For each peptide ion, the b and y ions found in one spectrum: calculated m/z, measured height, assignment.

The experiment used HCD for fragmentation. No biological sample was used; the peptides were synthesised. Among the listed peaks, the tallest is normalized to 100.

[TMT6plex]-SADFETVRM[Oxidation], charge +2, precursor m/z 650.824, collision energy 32
166.053|7 (y1)
317.202|15 (b1)
388.239|10 (b2)
503.266|100 (b3)
522.270|8 (y4)
568.301|47 (b8^2)
650.335|27 (b4)
779.377|64 (b5)
798.381|18 (y6)
880.425|43 (b6)
913.408|2 (y7)
979.493|26 (b7)
984.445|4 (y8)

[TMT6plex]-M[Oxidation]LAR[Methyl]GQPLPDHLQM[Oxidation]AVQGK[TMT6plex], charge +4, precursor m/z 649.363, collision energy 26
281.182|3 (y3^2)
376.276|7 (y1)
433.297|52 (y2)
439.752|8 (y6^2)
492.605|18 (b11^3)
503.781|12 (y7^2)
530.299|10 (b12^3)
560.323|13 (y8^2)
561.356|98 (y3)
563.834|4 (b8^2)
572.985|50 (b13^3)
621.997|71 (b14^3)
628.853|12 (y9^2)
645.676|89 (b15^3)
660.424|35 (y4)
669.874|17 (b10^2)
678.709|100 (y16^3)
721.385|40 (b17^3)
731.461|20 (y5)
738.403|32 (b11^2)
740.392|6 (b18^3)
794.945|25 (b12^2)
858.974|5 (b13^2)
878.497|14 (y6)
1006.555|2 (y7)

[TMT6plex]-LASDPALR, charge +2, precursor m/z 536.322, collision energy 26
175.119|20 (y1)
343.254|4 (b1)
414.291|2 (b2)
456.293|100 (y4)
616.350|96 (b4)
658.352|1 (y6)
729.389|3 (y7)
784.440|5 (b6)
897.524|5 (b7)

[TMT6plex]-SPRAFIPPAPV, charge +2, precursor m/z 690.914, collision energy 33
215.139|100 (y2)
286.176|1 (y3)
317.202|8 (b1)
383.229|3 (y4)
394.734|2 (b5^2)
451.276|10 (b6^2)
480.282|55 (y5)
499.803|46 (b7^2)
548.329|28 (b8^2)
570.356|13 (b3)
583.848|70 (b9^2)
632.374|11 (b10^2)
788.462|4 (b5)
901.546|33 (b6)
1064.625|5 (y10)
1166.688|42 (b9)

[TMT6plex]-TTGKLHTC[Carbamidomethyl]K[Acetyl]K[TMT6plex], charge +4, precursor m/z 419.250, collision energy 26
273.694|10 (y2^2)
353.710|10 (y3^2)
376.276|100 (y1)
404.233|81 (y4^2)
433.574|3 (b9^3)
434.266|14 (b6^2)
472.763|20 (y5^2)
484.790|5 (b7^2)
529.305|39 (y6^2)
546.381|27 (y2)
564.805|13 (b8^2)
706.412|12 (y3)
807.460|15 (y4)

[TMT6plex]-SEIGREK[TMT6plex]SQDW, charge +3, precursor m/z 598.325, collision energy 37
205.097|22 (y1)
317.202|17 (b1)
320.124|22 (y2)
386.729|13 (b5^2)
446.245|100 (b2)
451.251|9 (b6^2)
559.329|52 (b3)
589.312|4 (y7^2)
616.350|30 (b4)
617.823|9 (y8^2)
673.396|13 (b8^2)
674.365|61 (y9^2)
738.886|17 (y10^2)
794.938|9 (b10^2)
892.473|17 (y5)
901.494|17 (b6)
1021.515|17 (y6)

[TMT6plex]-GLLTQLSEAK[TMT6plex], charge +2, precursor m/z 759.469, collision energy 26
287.192|25 (b1)
376.276|63 (y1)
400.276|79 (b2)
447.313|100 (y2)
513.360|94 (b3)
576.355|27 (y3)
614.407|57 (b4)
663.387|98 (y4)
742.466|61 (b5)
776.472|58 (y5)
855.550|74 (b6)
904.530|47 (y6)
942.582|28 (b7)
1005.578|88 (y7)
1071.625|62 (b8)
1118.662|54 (y8)
1142.662|41 (b9)

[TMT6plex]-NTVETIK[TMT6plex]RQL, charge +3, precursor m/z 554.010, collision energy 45
132.102|6 (y1)
260.160|2 (y2)
344.213|48 (b1)
387.263|7 (y4^2)
416.262|13 (y3)
443.805|2 (y5^2)
445.261|100 (b2)
494.329|18 (y6^2)
544.329|50 (b3)
558.851|6 (y7^2)
608.385|9 (y8^2)
622.884|19 (b7^2)
658.909|8 (y9^2)
673.372|58 (b4)
773.519|4 (y4)
774.419|24 (b5)
886.604|2 (y5)
887.504|9 (b6)
987.651|5 (y6)
1116.694|9 (y7)
1316.810|3 (y9)

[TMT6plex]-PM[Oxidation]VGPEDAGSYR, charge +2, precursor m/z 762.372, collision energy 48
175.119|56 (y1)
327.223|4 (b1)
338.182|16 (y2)
425.214|5 (y3)
474.258|10 (b2)
482.236|8 (y4)
553.273|100 (y5)
573.327|3 (b3)
630.348|6 (b4)
668.300|11 (y6)
797.342|1 (y7)
894.395|4 (y8)
951.417|6 (y9)
971.471|2 (b7)
1050.485|4 (y10)